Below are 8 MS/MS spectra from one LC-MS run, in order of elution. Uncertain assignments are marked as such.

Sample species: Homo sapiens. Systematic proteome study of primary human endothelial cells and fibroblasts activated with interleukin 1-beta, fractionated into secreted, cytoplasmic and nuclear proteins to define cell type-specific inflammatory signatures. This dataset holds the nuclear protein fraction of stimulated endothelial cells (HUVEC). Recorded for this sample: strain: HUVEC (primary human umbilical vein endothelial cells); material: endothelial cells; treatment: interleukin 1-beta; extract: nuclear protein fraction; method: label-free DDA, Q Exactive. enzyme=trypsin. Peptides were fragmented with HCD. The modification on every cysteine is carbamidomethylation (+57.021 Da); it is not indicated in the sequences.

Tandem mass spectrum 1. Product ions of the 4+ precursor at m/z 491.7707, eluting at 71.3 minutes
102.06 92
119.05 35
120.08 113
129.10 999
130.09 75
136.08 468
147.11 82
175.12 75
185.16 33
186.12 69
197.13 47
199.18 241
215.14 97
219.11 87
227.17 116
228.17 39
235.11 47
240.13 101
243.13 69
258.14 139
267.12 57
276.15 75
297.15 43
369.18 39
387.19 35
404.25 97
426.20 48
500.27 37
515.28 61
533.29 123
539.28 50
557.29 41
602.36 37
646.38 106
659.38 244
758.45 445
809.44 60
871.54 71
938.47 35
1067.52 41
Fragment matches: 129.10 y1-18; 136.08 Imm-Y; 258.14 y2-18; 533.29 y4; 646.38 y5; 404.25 y3; 102.06 Imm-E; 147.11 y1; 130.09 y1-17; 276.15 y2; 515.28 y4-18; 809.44 y6; 1067.52 y8; 369.18 EKE-18 internal; 228.17 b2; 500.27 KELE internal; 387.19 EKE internal
Rank 1: VKLEGKELEEYLEKEK, probability 0.99
Modifications: none | Calculated monoisotopic mass: 1963.0514 Da

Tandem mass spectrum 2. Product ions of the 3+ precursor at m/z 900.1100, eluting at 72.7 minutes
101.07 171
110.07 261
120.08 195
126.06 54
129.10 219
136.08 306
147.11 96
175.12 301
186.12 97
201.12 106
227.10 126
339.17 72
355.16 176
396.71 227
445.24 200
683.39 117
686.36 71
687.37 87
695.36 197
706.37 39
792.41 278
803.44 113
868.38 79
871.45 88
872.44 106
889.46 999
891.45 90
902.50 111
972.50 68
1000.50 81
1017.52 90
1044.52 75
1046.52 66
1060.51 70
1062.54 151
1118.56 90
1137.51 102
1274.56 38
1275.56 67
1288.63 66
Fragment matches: 889.46 y8; 136.08 Imm-Y; 175.12 y1; 792.41 y7; 110.07 Imm-H; 396.71 y7^2+; 445.24 y8^2+; 695.36 y6; 355.16 PEQ internal; 101.07 Imm-Q; 1062.54 b9; 227.10 PE internal; 803.44 b7; 902.50 b8; 201.12 a2; 872.44 y8-17; 1017.52 y9; 1118.56 y10; 871.45 y8-18; 1000.50 y9-17; 1044.52 b9-18; 339.17 b3-18; 686.36 b6-18; 1288.63 b11; 706.37 PLHVVC internal
Rank 1: EVQPLHVVCPEQYTQPPPAQSHR at M+1, probability 0.80; else EVQPLHVVCPEQ[Deamidated]YTQPPPAQSHR, probability 0.10

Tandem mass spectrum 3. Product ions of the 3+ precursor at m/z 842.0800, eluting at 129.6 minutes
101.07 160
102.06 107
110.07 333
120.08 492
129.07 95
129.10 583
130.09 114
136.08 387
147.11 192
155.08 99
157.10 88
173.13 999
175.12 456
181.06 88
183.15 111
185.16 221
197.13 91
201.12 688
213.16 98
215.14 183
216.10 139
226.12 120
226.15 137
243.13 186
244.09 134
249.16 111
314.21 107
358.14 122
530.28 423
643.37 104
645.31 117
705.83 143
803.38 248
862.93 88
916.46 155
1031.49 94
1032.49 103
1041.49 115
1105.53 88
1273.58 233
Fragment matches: 173.13 a2; 201.12 b2; 120.08 Imm-F; 175.12 y1; 530.28 y4; 110.07 Imm-H; 803.38 y7; 1273.58 y12; 243.13 LE internal; 215.14 LE-28 internal; 101.07 Imm-Q; 916.46 y8; 705.83 y13^2+; 216.10 EN-28 internal; 244.09 EN internal; 358.14 NDQ internal; 645.31 y5; 102.06 Imm-E; 314.21 b3; 1032.49 y19-17^2+; 1031.49 y9
Rank 1: SLLENDQLLSHGGQDLSADAFHR at M+1, probability 0.85
Modifications: none | Calculated monoisotopic mass: 2522.2150 Da

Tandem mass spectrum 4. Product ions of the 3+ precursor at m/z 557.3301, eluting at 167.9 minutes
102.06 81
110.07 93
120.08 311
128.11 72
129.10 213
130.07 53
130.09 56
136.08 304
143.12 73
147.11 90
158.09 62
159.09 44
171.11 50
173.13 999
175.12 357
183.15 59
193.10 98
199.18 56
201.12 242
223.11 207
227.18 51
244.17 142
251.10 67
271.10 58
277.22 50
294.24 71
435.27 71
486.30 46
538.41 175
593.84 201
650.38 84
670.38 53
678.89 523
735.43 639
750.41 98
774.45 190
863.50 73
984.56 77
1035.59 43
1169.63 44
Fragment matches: 173.13 a2; 735.43 y13^2+; 678.89 y12^2+; 175.12 y1; 120.08 Imm-F; 201.12 b2; 593.84 y10^2+; 774.45 y6; 650.38 y11^2+; 102.06 Imm-E; 984.56 y8-17; 143.12 LG-28 internal; 435.27 y3; 158.09 y1-17; 199.18 IL-28 internal; 670.38 y12-17^2+; 227.18 IL internal; 171.11 LG internal; 1169.63 y10-17
Rank 1: SILGLGQARPLEFLR, probability 0.99
Modifications: none | Calculated monoisotopic mass: 1668.9675 Da

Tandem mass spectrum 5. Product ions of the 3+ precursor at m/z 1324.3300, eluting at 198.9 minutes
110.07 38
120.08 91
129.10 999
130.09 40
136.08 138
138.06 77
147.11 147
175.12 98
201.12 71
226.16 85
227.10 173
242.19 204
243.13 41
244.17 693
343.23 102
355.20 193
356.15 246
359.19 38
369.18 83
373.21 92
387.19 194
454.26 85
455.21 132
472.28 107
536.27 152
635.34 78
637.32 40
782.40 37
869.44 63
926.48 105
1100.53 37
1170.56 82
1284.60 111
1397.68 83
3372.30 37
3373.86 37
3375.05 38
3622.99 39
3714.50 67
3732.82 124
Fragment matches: 129.10 y1-18; 244.17 y2; 356.15 EPE internal; 242.19 b2; 355.20 y3-18; 227.10 EP internal; 536.27 y4; 147.11 y1; 136.08 Imm-Y; 455.21 PEEV internal; 1284.60 y11; 472.28 b4; 926.48 b8; 343.23 b3; 373.21 y3; 120.08 Imm-F; 226.16 y2-18; 454.26 b4-18; 1397.68 y12; 1170.56 y10; 635.34 y5; 201.12 SI internal; 869.44 y7; 243.13 IE internal; 130.09 y1-17; 359.19 KTE internal; 782.40 y6
Rank 1: LKTEPEEVSIEDSAQSDLKEVM[Oxidation]VLNATESFVYEPK, probability 0.90
Modifications: oxidation on M22 | Calculated monoisotopic mass: 3969.9293 Da

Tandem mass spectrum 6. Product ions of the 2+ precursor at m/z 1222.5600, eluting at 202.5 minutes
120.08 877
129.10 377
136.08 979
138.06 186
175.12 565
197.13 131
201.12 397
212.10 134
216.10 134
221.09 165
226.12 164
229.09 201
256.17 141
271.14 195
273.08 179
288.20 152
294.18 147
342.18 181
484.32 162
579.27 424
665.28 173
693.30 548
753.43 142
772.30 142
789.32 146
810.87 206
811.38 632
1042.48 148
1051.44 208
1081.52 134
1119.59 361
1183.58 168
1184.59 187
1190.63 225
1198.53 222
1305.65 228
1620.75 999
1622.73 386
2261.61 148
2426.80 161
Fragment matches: 1620.75 y13; 136.08 Imm-Y; 120.08 Imm-F; 811.38 y13^2+ isotope; 175.12 y1; 693.30 y5; 579.27 y4; 1198.53 y9; 1051.44 y8; 810.87 y13^2+; 229.09 NN internal; 342.18 NNI internal; 221.09 b2; 294.18 PPV internal; 212.10 NP internal; 197.13 PV internal
Rank 1: GYFNNNIPPVEFTQENPFCR at M+1, probability 0.70; else GYFNN[Deamidated]NIPPVEFTQENPFCR, probability 0.05; else GYFN[Deamidated]NNIPPVEFTQENPFCR, probability 0.05; else GYFNNN[Deamidated]IPPVEFTQENPFCR, probability 0.05

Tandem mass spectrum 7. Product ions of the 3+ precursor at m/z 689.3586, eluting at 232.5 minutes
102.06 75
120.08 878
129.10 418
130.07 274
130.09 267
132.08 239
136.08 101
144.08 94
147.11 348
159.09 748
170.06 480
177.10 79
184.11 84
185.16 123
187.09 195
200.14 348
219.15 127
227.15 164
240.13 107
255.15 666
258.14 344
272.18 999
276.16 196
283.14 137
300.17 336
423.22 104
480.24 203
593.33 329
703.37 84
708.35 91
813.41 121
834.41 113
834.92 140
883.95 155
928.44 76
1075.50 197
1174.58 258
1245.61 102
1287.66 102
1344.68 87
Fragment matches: 272.18 a2; 120.08 Imm-F; 159.09 Imm-W; 129.10 y1-18; 147.11 y1; 258.14 y2-18; 300.17 b2; 593.33 y5; 130.09 y1-17; 480.24 y4; 276.16 y2; 883.95 y15^2+; 834.92 y14^2+ isotope; 834.41 y14^2+; 423.22 y3; 708.35 y6; 703.37 y12^2+; 102.06 Imm-E
Rank 1: WLVFDEADRILDLGFEK, probability 0.99
Modifications: none | Calculated monoisotopic mass: 2065.0520 Da

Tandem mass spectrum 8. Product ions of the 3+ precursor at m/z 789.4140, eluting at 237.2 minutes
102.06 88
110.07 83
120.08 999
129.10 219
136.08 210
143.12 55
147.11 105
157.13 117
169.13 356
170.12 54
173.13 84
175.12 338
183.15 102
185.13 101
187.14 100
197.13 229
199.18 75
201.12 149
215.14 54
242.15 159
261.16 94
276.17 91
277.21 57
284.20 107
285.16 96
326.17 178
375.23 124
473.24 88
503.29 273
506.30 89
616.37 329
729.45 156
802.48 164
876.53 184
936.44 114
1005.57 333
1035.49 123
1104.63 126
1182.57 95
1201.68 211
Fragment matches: 120.08 Imm-F; 169.13 PV-28 internal; 175.12 y1; 1005.57 y8; 616.37 y5; 503.29 y4; 197.13 PV internal; 1201.68 y10; 876.53 y7; 326.17 PVE internal; 242.15 IQ internal; 729.45 y6; 201.12 b2; 1104.63 y9; 375.23 y3; 187.14 TL-28 internal; 261.16 FL internal; 276.17 y2; 102.06 Imm-E; 173.13 a2; 215.14 TL internal
Rank 1: ISGSDTETLGGFPVEFLIQVTR, probability 0.99
Modifications: none | Calculated monoisotopic mass: 2365.2165 Da